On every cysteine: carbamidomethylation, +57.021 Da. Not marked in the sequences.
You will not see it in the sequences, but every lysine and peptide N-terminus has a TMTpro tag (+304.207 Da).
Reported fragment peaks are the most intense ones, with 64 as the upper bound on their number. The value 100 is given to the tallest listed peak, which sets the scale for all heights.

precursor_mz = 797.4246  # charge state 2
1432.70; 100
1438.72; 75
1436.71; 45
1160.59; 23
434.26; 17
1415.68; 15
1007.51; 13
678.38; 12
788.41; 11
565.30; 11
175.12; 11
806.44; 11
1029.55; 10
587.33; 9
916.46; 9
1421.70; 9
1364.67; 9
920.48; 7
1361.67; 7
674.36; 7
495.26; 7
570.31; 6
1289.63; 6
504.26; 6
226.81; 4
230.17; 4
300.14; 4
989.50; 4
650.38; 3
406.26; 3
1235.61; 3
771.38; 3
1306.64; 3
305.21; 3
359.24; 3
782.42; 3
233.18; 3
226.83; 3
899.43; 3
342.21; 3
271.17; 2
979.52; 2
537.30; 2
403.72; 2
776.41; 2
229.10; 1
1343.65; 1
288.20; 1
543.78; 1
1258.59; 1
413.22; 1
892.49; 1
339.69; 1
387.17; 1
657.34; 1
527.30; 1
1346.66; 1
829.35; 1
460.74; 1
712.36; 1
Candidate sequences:
1. EMLQNSPMALR	99%
PTMs: only the fixed ones | Elemental formula: C61[13C]7H117N17[15N]2O20S2 | Monoisotopic mass: 1592.8339 Da | Precursor mass error: +0.5 ppm | Explained intensity: 41% | Bond coverage: 9 of 10 | Stretches of unproven order: P7-M8
Peak labels:
ion	m/z
y1	175.12
y2-NH3	271.17
y2	288.20
int PMA	300.14
cleaved tag	305.21
y3-NH3	342.21
y3	359.24
int SPMA	387.17
a1	406.26
int PMAL	413.22
b1	434.26
a2	537.30
b2	565.30
y5-NH3	570.31
y5	587.33
a3	650.38
y6-NH3	657.34
y6	674.36
b3	678.38
y7-NH3	771.38
y7	788.41
b4	806.44
a5	892.49
y8-NH3	899.43
y8	916.46
b5	920.48
a6	979.52
b6-H2O	989.50
b6	1007.51
y9	1029.55
y10	1160.59
b8	1235.61
b9-NH3	1289.63
b9	1306.64

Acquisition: Enzyme used for proteolysis: trypsin. Instrument | Orbitrap Fusion Lumos.